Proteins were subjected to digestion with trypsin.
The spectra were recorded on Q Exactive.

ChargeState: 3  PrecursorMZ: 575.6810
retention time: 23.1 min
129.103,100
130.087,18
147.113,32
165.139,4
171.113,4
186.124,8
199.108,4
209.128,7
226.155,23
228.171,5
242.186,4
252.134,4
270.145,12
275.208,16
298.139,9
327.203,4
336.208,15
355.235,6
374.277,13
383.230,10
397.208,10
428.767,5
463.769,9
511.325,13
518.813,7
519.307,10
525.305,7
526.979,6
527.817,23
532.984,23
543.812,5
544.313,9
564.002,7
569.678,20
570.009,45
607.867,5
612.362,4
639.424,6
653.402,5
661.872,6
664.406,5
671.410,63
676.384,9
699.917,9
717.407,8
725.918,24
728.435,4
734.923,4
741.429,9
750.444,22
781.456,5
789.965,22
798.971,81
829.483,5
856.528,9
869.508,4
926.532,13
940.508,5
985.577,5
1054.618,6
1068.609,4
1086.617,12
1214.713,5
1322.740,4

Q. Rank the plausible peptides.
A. KPTAIKTEGKPAEVKK
Probability correct: 99%

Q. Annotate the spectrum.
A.
mz,ion
129.10,y1-H2O
130.09,y1-NH3
147.11,y1
171.11,internal PT-CO
186.12,internal GK
199.11,internal PT
209.13,b2-NH3
226.16,b2
228.17,internal VK
242.19,internal IK
252.13,internal PTA-H2O
270.15,internal PTA
275.21,y2
298.14,internal PAE
327.20,b3
336.21,y6 2+
374.28,y3
383.23,internal PTAI
397.21,internal PAEV
428.77,y8 2+
463.77,b9 2+
511.33,b5
518.81,b10-H2O 2+
519.31,b10-NH3 2+
525.31,internal PAEVK
527.82,b10 2+
532.98,y15 3+
543.81,y10 2+
569.68,prec-H2O 3+
570.01,prec-NH3 3+
639.42,b6
653.40,y6-H2O
664.41,y12 2+
671.41,y6
676.38,b13 2+
699.92,y13 2+
717.41,b14-NH3 2+
725.92,b14 2+
750.44,y14 2+
781.46,b15-NH3 2+
789.97,b15 2+
798.97,y15 2+
856.53,y8
869.51,b8
926.53,b9
985.58,y9
1054.62,b10
1068.61,y10-H2O
1086.62,y10
1214.71,y11